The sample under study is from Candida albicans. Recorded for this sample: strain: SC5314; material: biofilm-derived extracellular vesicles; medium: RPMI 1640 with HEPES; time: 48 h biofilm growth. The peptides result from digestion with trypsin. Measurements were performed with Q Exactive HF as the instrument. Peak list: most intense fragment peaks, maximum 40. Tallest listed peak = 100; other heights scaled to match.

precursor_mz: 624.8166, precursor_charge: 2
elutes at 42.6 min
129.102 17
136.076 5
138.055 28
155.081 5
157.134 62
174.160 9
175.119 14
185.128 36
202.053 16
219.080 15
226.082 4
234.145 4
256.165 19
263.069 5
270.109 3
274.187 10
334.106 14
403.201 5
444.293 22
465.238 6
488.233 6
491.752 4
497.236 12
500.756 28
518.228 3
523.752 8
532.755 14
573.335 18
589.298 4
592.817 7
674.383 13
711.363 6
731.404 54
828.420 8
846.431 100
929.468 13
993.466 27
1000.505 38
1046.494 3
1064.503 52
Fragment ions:
y8	846.431
a2	157.134
y7	731.404
y10	1064.503
y10-CH4SO	1000.505
b2	185.128
y10-CH4SO++	500.756
y9	993.466
y4	444.293
b3	256.165
y5	573.335
int AM[Oxidation]	219.080
y1	175.119
y10++	532.755
int AM[Oxidation]D	334.106
y9-CH4SO	929.468
y6	674.383
y9++	497.236
y2	274.187
y10-H2O++	523.752
y8-H2O	828.420
p-CH4SO++	592.817
y9-CH4SO++	465.238
y9-H2O++	488.233
int M[Oxidation]D	263.069
b4	403.201
y11++	589.298
b5	518.228
y10-H2O	1046.494
Candidate sequences:
- AIAM[Oxidation]DGTEGLVR | very high, 99%
PTMs: oxidation on M4 | Chemical formula: C51H89N15O19S | Monoisotopic mass: 1247.6180 Da | Precursor error: +0.5 ppm | Explained intensity: 86% | Backbone bonds with an ion: 10 of 11 | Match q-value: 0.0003 | Protein: ATP synthase subunit beta (ATP2, A0A1D8PKZ9) | Position in protein: 87-98 | Species: Candida albicans | Order taken from the database: G9-L10